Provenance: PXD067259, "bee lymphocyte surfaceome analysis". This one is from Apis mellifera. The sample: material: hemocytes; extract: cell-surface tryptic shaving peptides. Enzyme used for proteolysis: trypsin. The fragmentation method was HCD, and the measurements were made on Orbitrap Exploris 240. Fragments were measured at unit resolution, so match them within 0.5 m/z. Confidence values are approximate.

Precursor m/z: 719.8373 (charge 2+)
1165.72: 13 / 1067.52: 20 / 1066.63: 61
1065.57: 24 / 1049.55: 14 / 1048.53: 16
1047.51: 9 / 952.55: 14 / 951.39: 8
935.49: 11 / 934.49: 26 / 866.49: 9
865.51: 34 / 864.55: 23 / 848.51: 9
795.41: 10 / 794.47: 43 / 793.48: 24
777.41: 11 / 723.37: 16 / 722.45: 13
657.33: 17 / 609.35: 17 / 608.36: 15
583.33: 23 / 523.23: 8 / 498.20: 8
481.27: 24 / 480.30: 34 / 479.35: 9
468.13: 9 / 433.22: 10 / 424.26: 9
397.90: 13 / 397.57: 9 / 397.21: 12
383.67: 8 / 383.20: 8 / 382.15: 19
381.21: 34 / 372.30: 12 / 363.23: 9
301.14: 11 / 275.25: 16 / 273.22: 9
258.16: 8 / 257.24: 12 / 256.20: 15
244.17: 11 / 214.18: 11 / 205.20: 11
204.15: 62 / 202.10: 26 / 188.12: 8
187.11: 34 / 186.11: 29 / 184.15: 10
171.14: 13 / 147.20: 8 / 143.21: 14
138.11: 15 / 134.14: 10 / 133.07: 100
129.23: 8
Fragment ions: y1+ 133.07, y2+ 204.15, y3+ 275.25, b2+ 244.17, b3+ 381.21, b4+ 480.30, b5+ 608.36, b6+ 722.45, b7+ 793.48, b8+ 864.55, b9+ 951.39, b10+ 1065.57, y2-H2O+ 186.11, y2-NH3+ 187.11, b3-H2O+ 363.23, b9-NH3+ 934.49, b10-H2O+ 1047.51, b10-NH3+ 1048.53, b9-NH3+ iso1 935.49
Likeliest peptide: NEHVQNAASNVAAN
How sure: almost certain
Modifications: none; Theoretical neutral mass: 1437.6597 Da; Precursor error: +0.3 ppm; Share of listed intensity explained: 43%; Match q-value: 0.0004; Specificity: one end was not made by the enzyme; Order not shown by the fragments: N1-E2